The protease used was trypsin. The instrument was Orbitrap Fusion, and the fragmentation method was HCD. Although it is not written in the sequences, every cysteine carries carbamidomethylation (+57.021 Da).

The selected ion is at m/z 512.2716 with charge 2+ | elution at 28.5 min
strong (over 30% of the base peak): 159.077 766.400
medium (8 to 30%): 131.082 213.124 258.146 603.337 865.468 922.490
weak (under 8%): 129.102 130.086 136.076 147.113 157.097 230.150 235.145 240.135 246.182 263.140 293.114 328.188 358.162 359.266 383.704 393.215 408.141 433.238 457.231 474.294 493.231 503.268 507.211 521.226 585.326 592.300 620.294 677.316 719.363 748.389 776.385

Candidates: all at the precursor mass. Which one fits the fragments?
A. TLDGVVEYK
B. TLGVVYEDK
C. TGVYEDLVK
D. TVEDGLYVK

C - TGVYEDLVK. Counting the matched b and y ions gives 3 for A, 2 for B, 12 for C and 3 for D.

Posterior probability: 0.99
Peak assignments:
m/z 147.113: y1
m/z 246.182: y2
m/z 359.266: y3
m/z 474.294: y4
m/z 603.337: y5
m/z 766.400: y6
m/z 383.704: y6++
m/z 865.468: y7
m/z 433.238: y7++
m/z 922.490: y8
m/z 159.077: b2
m/z 258.146: b3
m/z 129.102: y1-H2O
m/z 130.086: y1-NH3
m/z 585.326: y5-H2O
m/z 748.389: y6-H2O
m/z 240.135: b3-H2O
m/z 131.082: a2
m/z 230.150: a3
m/z 503.268: precursor-H2O++
m/z 157.097: internal GV
m/z 235.145: internal VY-CO
m/z 263.140: internal VY
m/z 293.114: internal YE
m/z 328.188: internal DLV
m/z 358.162: internal EDL
m/z 408.141: internal YED
m/z 457.231: internal EDLV
m/z 507.211: internal VYED
m/z 521.226: internal YEDL
m/z 136.076: immonium Y